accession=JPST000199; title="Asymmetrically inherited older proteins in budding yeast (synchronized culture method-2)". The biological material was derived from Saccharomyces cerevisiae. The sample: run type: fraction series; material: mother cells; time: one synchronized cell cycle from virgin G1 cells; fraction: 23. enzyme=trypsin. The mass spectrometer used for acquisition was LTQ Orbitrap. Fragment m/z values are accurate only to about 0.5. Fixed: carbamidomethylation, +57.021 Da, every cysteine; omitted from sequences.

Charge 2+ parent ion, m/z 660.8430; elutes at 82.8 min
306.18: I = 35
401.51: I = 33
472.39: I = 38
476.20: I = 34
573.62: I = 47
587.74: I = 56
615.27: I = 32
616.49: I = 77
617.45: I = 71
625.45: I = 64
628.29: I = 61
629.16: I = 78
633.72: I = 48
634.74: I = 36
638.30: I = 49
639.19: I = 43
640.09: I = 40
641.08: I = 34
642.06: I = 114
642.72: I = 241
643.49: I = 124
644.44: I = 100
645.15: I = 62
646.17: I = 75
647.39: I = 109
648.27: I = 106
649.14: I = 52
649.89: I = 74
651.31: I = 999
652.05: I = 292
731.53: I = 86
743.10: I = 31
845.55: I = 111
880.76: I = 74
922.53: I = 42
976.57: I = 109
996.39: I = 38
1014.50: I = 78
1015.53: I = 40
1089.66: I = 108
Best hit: ACLMNSATALLR, very high, 99%
Intensity explained: 24%; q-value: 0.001; Organism: Saccharomyces cerevisiae; Measured neutral mass: 1319.671 Da; Order not shown by the fragments: A7-T8, A9-R12
Assigned peaks:
306.18: I = 35 (?)
401.51: I = 33 (?)
472.39: I = 38 (y(4))
476.20: I = 34 (b(4))
573.62: I = 47 (?)
587.74: I = 56 (?)
615.27: I = 32 (?)
616.49: I = 77 (?)
617.45: I = 71 (?)
625.45: I = 64 (y(11)²⁺)
628.29: I = 61 (?)
629.16: I = 78 (?)
633.72: I = 48 (?)
634.74: I = 36 (?)
638.30: I = 49 (?)
639.19: I = 43 (?)
640.09: I = 40 (?)
641.08: I = 34 (?)
642.06: I = 114 (?)
642.72: I = 241 (?)
643.49: I = 124 (?)
644.44: I = 100 (y(6))
645.15: I = 62 (?)
646.17: I = 75 (?)
647.39: I = 109 (?)
648.27: I = 106 (?)
649.14: I = 52 (?)
649.89: I = 74 (?)
651.31: I = 999 (?)
652.05: I = 292 (precursor-H2O²⁺)
731.53: I = 86 (y(7))
743.10: I = 31 (?)
845.55: I = 111 (y(8))
880.76: I = 74 (?)
922.53: I = 42 (?)
976.57: I = 109 (y(9))
996.39: I = 38 (?)
1014.50: I = 78 (?)
1015.53: I = 40 (?)
1089.66: I = 108 (y(10))